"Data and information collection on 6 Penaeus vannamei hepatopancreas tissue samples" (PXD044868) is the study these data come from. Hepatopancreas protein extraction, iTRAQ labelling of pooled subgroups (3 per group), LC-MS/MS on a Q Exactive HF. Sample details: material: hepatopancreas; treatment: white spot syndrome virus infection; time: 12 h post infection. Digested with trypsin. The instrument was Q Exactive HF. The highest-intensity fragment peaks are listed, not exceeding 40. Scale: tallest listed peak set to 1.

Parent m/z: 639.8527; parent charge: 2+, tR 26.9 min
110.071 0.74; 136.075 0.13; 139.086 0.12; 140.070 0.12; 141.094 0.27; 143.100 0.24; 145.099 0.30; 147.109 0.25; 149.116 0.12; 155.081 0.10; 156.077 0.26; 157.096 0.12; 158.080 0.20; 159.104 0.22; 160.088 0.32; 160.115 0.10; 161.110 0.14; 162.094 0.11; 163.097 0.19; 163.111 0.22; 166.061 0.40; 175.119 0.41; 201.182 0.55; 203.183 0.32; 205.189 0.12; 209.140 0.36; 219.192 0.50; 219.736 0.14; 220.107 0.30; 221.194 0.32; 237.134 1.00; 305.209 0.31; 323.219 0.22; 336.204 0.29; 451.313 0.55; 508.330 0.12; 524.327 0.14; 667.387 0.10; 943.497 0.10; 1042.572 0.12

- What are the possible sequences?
  VHVEFTDK(itraq8) (prob. 95%)

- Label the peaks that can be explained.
  - y1, 451.313
- y3, 667.387
- y5, 943.497
- y6, 1042.572
- b2, 237.134
- b3, 336.204
- a2, 209.140
- imm(H), 110.071
- whole tag, 305.209

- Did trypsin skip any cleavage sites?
  No.

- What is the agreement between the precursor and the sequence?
  m/z calculated: 639.8534. Resulting error: -1.1 ppm.

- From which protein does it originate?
  Vigilin (C7M84_016642, A0A3R7PAP7), residues 408 to 415 (other genes whose proteins hold it: 1).

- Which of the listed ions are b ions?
  b2 and b3.